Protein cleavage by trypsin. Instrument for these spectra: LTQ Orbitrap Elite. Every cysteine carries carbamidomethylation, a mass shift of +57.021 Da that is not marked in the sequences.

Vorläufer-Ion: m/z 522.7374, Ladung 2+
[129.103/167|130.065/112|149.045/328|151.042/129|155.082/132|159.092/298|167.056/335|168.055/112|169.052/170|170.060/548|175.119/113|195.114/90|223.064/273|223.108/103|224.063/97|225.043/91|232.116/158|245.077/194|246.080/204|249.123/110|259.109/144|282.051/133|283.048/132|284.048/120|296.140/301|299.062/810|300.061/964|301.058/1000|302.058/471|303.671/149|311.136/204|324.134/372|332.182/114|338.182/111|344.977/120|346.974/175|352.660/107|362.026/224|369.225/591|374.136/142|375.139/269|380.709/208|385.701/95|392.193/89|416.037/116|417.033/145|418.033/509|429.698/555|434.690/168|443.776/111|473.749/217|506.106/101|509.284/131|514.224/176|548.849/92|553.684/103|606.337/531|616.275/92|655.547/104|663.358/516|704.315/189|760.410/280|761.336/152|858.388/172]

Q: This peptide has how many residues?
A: A total of 9 residues.

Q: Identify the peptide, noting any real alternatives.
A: WPGPAS[+79.9663]PPR, very strong, 99%

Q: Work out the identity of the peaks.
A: 175.119: y1+; 369.225: y3+; 704.315: y6+; 352.660: y6++; 761.336: y7+; 858.388: y8+; 429.698: y8++; 509.284: y5-H3PO4+; 606.337: y6-H3PO4+; 303.671: y6-H3PO4++; 663.358: y7-H3PO4+; 332.182: y7-H3PO4++; 760.410: y8-H3PO4+; 380.709: y8-H3PO4++; 473.749: prec-H3PO4++; 514.224: prec-NH3++; 159.092: W immonium

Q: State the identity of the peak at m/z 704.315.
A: The peak at m/z 704.315 belongs to y6+, i.e. the last 6 residues (PASPPR), charge 1+.

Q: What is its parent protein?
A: Activated CDC42 kinase 1 (Tnk2, O54967), residues 784 to 792.

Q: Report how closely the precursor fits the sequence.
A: Calculated m/z 522.7368 implies an error of +1.2 ppm.

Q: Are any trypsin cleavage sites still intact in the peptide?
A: No missed sites.